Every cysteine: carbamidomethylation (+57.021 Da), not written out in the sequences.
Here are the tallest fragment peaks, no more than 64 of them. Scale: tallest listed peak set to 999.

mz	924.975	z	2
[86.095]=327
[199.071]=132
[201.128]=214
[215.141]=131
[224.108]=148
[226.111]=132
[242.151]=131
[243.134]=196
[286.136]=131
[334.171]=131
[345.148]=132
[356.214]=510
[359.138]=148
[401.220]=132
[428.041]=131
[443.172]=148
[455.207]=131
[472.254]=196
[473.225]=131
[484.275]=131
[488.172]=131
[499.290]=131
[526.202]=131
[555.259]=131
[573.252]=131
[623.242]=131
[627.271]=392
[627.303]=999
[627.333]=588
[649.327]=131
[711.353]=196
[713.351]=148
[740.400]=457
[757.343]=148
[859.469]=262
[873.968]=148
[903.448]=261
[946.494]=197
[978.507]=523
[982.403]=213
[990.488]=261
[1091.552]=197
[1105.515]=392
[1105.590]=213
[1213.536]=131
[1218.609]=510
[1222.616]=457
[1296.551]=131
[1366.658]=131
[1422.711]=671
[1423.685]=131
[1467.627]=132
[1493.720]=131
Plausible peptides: {"LELAGFLDSYIPEPER": 0.99}
Modifications: none
Bonds covered: 11 of 15
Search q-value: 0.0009
Protein's organism: Escherichia coli
Peptide ends: one end was not made by the enzyme
Order not fixed by the main ion series: L1-E2, P12-E13, P14-R16
Ions assigned:
| m/z | ion |
|---|---|
| 86.10 | immonium L/I |
| 215.14 | a2+ |
| 242.15 | int(LAG) |
| 243.13 | b2+ |
| 356.21 | b3+ |
| 401.22 | y3+ |
| 484.28 | b5+ |
| 627.30 | y5+ |
| 740.40 | y6+ |
| 859.47 | b8+ |
| 903.45 | y7+ |
| 946.49 | b9+ |
| 990.49 | y8+ |
| 1091.55 | b10-H2O+ |
| 1105.52 | y9+ |
| 1218.61 | y10+ |
| 1222.62 | b11+ |
| 1422.71 | y12+ |
| 1493.72 | y13+ |

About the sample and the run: The sample originates from Escherichia coli. Experimental condition: extract: phosphopeptide enrichment. The digest was prepared with trypsin. Spectra from TripleTOF 5600.